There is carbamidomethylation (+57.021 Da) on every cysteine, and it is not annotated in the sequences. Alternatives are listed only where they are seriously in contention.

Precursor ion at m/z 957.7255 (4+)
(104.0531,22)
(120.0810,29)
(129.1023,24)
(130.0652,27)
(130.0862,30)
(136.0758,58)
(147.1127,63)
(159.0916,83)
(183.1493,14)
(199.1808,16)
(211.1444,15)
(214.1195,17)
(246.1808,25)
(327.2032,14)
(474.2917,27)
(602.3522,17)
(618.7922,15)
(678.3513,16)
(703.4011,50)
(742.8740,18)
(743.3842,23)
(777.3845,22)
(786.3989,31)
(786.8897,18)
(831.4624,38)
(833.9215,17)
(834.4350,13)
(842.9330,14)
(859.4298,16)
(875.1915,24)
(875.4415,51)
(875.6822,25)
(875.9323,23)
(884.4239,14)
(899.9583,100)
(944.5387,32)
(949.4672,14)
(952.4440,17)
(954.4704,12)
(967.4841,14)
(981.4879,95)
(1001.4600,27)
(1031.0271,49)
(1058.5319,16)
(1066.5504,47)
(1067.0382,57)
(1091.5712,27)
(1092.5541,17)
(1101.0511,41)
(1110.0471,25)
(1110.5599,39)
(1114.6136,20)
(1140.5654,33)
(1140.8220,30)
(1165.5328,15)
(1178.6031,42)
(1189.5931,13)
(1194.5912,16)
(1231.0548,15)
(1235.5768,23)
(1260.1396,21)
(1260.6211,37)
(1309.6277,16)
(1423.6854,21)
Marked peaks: 899.9583 = b(16)^2 | 981.4879 = b(17)^2 | 159.0916 = imm. W | 147.1127 = y(1) | 136.0758 = imm. Y | 703.4011 = y(6) | 1031.0271 = b(18)^2 | 1066.5504 = b(19)^2 | 1178.6031 = y(10) | 1101.0511 = b(20)-H2O^2 | 831.4624 = y(7) | 944.5387 = y(8) | 786.3989 = b(14)^2 | 130.0862 = y(1)-NH3 | 474.2917 = y(4) | 1091.5712 = y(9) | 246.1808 = y(2) | 1110.0471 = b(20)^2 | 129.1023 = y(1)-H2O | 104.0531 = imm. M | 777.3845 = b(14)-H2O^2 | 1423.6854 = y(12) | 1260.1396 = b(22)^2 | 1114.6136 = y(10)-CH4SO | 742.8740 = b(13)^2 | 833.9215 = b(15)-H2O^2 | 602.3522 = y(5) | 214.1195 = b(2) | 678.3513 = b(12)^2 | 1194.5912 = b(21)-NH3^2 | 1309.6277 = y(11) | 842.9330 = b(15)^2 | 884.4239 = y(15)^2 | 327.2032 = b(3) | 834.4350 = b(15)-NH3^2
Match: VNLLYSRDHSVAESLNYVASWNMSM(ox)LQTQDLVK 98%
Molecular formula: C167H263N45O54S2 | Monoisotopic mass: 3826.8658 Da | Error: +1.8 ppm | Matched intensity: 63% | Protein match: Delta(3,5)-Delta(2,4)-dienoyl-CoA isomerase, mitochondrial (ECH1, Q13011)

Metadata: The sample under study is from Homo sapiens. Conditions of this sample: method: Q Exactive, LC-MS/MS. Enzyme used for proteolysis: trypsin. Fragmentation type: HCD.